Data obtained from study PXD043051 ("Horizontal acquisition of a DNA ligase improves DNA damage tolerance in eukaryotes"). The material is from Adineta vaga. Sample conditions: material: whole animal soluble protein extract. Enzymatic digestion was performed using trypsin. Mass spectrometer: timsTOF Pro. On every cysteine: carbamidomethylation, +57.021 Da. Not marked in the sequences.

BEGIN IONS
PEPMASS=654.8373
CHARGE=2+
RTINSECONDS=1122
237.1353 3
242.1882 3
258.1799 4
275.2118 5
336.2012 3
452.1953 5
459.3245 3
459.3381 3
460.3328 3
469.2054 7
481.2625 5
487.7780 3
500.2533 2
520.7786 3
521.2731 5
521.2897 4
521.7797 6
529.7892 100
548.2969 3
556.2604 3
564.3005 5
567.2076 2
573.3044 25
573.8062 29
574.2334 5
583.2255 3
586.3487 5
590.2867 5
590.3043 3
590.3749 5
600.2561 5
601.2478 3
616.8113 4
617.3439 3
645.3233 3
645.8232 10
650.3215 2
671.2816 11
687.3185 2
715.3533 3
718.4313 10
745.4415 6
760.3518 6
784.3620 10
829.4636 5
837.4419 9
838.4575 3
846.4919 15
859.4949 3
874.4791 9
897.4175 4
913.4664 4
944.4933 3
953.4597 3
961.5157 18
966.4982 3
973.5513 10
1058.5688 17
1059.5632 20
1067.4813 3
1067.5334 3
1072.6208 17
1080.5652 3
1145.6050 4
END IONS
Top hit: YSPDQQMALKK (confidence 0.99)
Monoisotopic mass: 1307.6544 Da; Precursor error: +4.3 ppm; Share of listed intensity explained: 62%; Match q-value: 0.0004; Precursor neutral mass: 1307.660 Da; Residues the ladder does not order: M7-L9
Peak assignments:
mz,ion
242.1882,LK internal
258.1799,y2-NH3
275.2118,y2
469.2054,PDQQ internal
481.2625,y8++
520.7786,y9-H2O++
521.2731,y9-NH3++
521.7797,y9-NH3++ 13C
529.7892,y9++
564.3005,y10-H2O++
573.3044,y10++
573.8062,y10++ 13C
590.3749,y5
671.2816,PDQQMA internal
718.4313,y6
829.4636,y7-NH3
846.4919,y7
944.4933,y8-NH3
961.5157,y8
1058.5688,y9
1059.5632,y9 13C
1145.6050,y10
Further peaks fit a co-eluting peptide: HVVVEKPMTIR (2+, m/z 654.88): b2 237.1353, y5 617.3439, y6 745.4415, y8 973.5513, y9 1072.6208